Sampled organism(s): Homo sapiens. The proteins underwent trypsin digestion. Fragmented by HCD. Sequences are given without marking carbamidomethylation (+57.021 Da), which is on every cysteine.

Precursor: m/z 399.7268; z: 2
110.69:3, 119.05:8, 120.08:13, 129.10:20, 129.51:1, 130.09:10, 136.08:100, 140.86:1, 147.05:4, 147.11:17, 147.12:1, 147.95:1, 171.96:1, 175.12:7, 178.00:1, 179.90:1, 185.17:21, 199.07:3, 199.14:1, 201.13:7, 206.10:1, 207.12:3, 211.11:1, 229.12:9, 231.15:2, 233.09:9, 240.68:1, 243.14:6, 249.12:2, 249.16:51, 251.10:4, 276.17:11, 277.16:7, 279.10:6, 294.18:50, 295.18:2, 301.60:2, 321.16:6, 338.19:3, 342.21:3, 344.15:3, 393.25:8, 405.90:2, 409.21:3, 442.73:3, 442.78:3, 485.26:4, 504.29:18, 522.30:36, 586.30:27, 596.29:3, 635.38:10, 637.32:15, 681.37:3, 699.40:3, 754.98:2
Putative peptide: YIEVFK
ID confidence: 0.99
Elemental formula: C40H59N7O10 | Precursor error: +8.4 ppm | Matched intensity: 69% | Bonds covered: 5 of 5 | From protein: Heterogeneous nuclear ribonucleoprotein F (HNRNPF, P52597) | Protein's organism: Homo sapiens | Measured neutral mass: 797.439 Da | Residues whose order the peaks leave open: none
Identified fragments:
  147.11 y1
  294.18 y2
  393.25 y3
  522.30 y4
  635.38 y5
  277.16 b2
  129.10 y1-H2O
  130.09 y1-NH3
  276.17 y2-H2O
  504.29 y4-H2O
  249.16 a2
  201.13 internal EV-CO
  211.11 internal EV-H2O
  229.12 internal EV
  243.14 internal IE
  342.21 internal IEV
  120.08 immonium F
  136.08 immonium Y